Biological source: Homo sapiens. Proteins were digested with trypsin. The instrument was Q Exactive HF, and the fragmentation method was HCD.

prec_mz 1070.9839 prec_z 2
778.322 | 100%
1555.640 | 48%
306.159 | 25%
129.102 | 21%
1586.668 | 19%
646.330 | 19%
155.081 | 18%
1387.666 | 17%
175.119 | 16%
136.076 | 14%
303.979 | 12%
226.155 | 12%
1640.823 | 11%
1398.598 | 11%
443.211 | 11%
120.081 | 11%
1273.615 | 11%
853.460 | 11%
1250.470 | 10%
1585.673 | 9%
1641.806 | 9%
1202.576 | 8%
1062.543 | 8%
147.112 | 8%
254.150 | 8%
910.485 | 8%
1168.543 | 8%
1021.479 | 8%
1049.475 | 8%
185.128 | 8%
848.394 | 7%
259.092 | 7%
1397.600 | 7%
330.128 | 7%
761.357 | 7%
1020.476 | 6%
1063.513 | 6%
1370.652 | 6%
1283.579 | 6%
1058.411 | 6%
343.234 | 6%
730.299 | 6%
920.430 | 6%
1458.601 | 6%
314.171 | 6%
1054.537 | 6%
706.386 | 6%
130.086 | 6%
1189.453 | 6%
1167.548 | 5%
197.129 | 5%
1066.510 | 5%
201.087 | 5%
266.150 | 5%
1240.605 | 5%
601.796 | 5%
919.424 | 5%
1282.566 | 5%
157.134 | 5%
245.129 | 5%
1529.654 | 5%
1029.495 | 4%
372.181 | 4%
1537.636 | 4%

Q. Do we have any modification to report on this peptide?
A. Yes, it carries deamidation on N14.

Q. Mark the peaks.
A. 120.081 -> immonium F | 157.134 -> a2 | 175.119 -> y1 | 185.128 -> b2 | 314.171 -> b3 | 443.211 -> b4 | 646.330 -> y5 | 761.357 -> y6 | 848.394 -> y7 | 919.424 -> y8 | 1020.476 -> y9 | 1021.479 -> y9 M+1 | 1167.548 -> y10 | 1282.566 -> y11 | 1283.579 -> y11 M+1 | 1397.600 -> y12 | 1398.598 -> y12 M+1 | 1585.673 -> y14

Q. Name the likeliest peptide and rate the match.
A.
1) IAEELGMDDFTASN[Deamidated]GWLDR, confident

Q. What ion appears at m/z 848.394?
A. m/z 848.394 is y7: the last 7 residues (SNGWLDR), charge 1+.

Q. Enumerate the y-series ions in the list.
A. y1, y5, y6, y7, y8, y9, y10, y11, y12 and y14.

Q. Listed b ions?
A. b2, b3 and b4.